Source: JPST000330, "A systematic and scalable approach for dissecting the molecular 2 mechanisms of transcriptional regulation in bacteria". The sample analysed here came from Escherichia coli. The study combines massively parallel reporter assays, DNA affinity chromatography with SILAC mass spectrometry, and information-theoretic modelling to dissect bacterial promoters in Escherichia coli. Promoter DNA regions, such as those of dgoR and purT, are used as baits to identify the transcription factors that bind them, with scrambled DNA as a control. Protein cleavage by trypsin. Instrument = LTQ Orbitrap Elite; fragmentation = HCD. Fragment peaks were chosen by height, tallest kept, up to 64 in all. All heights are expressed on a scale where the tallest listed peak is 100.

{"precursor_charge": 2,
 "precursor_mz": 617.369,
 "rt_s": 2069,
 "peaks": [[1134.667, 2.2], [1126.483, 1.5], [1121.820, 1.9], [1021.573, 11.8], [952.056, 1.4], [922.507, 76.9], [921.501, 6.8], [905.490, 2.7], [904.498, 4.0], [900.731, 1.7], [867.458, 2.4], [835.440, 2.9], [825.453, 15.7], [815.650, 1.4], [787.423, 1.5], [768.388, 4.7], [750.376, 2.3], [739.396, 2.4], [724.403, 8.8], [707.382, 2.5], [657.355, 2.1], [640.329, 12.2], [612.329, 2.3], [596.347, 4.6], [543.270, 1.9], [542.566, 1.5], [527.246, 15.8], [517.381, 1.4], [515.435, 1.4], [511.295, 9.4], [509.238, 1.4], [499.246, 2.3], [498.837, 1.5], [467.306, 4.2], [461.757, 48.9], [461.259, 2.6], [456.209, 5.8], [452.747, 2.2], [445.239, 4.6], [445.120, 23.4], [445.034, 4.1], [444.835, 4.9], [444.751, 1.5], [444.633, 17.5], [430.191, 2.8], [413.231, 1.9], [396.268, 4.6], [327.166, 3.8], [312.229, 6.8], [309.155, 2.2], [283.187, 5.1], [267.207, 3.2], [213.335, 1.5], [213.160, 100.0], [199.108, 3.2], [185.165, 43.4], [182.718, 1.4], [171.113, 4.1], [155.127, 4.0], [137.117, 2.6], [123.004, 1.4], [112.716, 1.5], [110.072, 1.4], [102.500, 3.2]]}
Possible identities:
1. VLVPTQEAIQK(+8.01) [very strong, 99%]
Formula: C49[13C]6H96N12[15N]2O17
Explained intensity: 78%
Backbone bonds with an ion: 10 of 10
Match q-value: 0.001
Protein: Isocitrate lyase (aceA, P0A9G6)
Order not fixed by the main ion series: none
Marked peaks:
* 155.127 = y1+
* 283.187 = y2+
* 396.268 = y3+
* 467.306 = y4+
* 596.347 = y5+
* 724.403 = y6+
* 825.453 = y7+
* 413.231 = y7++
* 922.507 = y8+
* 461.757 = y8++
* 1021.573 = y9+
* 511.295 = y9++
* 1134.667 = y10+
* 213.160 = b2+
* 312.229 = b3+
* 137.117 = y1-H2O+
* 707.382 = y6-NH3+
* 904.498 = y8-H2O+
* 905.490 = y8-NH3+
* 452.747 = y8-H2O++
* 185.165 = a2+
* 171.113 = internal-PT-CO
* 199.108 = internal-PT
* 309.155 = internal-PTQ-H2O
* 327.166 = internal-PTQ
* 430.191 = internal-TQEA
* 456.209 = internal-PTQE
* 527.246 = internal-PTQEA
* 640.329 = internal-PTQEAI